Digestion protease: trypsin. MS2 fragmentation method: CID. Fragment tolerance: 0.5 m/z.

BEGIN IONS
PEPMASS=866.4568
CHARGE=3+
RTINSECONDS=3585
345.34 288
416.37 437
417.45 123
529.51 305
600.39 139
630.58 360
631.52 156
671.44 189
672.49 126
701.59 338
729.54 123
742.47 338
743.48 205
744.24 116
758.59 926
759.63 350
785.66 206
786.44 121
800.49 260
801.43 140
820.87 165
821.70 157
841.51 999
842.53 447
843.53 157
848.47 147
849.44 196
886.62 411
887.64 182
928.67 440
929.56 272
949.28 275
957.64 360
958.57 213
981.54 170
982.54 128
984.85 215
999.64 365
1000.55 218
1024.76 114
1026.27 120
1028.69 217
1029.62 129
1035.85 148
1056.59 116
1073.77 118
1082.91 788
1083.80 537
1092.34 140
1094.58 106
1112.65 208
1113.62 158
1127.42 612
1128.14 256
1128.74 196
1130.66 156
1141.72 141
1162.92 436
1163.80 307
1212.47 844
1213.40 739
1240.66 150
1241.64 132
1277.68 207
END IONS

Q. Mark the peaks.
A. 841.51 b_10, 758.59 y_8, 1212.47 b_27^2+, 1082.91 b_24-H2O^2+, 1127.42 b_25^2+, 842.53 b_10 isotope, 928.67 y_19^2+, 416.37 y_4, 1162.92 b_26^2+, 886.62 y_9, 999.64 b_12 or y_21^2+, 957.64 y_10, 630.58 y_6, 759.63 y_8 isotope, 742.47 b_9, 701.59 y_7, 529.51 y_5, 345.34 y_3, 949.28 b_21^2+, 1028.69 y_11, 984.85 b_22^2+, 958.57 y_10 isotope, 1112.65 b_13, 785.66 b_17^2+, 671.44 b_8, 887.64 y_9 isotope, 981.54 b_12-H2O, 1113.62 b_13 isotope, 631.52 y_6 isotope, 1240.66 b_14, 1141.72 y_12, 600.39 b_7, 1241.64 b_14 isotope, 1029.62 y_11 isotope, 982.54 b_12-H2O isotope, 417.45 y_4 isotope, 1026.27 b_23-H2O^2+, 1094.58 b_13-H2O

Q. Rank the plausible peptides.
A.
1. AAAADAEAAVSALQSELAAQGATLAAVR (0.99)